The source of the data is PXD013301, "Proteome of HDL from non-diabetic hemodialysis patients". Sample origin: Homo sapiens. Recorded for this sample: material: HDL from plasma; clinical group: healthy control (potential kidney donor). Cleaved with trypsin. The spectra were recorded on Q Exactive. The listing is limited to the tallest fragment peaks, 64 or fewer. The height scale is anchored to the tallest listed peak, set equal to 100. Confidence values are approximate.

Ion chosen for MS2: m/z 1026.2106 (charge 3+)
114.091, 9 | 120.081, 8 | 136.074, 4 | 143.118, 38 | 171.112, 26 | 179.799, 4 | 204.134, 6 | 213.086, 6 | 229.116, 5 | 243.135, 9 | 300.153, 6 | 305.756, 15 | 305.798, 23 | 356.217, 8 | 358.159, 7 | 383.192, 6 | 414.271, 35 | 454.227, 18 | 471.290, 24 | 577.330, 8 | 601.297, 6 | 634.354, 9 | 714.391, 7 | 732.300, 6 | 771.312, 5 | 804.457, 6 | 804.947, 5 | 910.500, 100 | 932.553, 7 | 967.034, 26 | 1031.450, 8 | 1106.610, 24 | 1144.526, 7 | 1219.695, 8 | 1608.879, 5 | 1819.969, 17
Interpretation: GIETGSEDLEILPNGLAFISSGLK(+58.01)YPGIK
Estimated probability: 35%
Runners-up: something else, probability 65%
Precursor neutral mass: 3075.610 Da
Assigned peaks: 414.271 (y4), 577.330 (y5), 1608.879 (y15), 804.947 (y15++), 1819.969 (y17), 910.500 (y17++), 967.034 (y18++), 171.112 (b2), 300.153 (b3), 1031.450 (b10), 1144.526 (b11), 383.192 (b4-H2O), 771.312 (b8-H2O), 143.118 (a2), 229.116 (int(DL)), 356.217 (int(LEI)), 358.159 (int(EDL)), 120.081 (immonium F), 136.074 (immonium Y)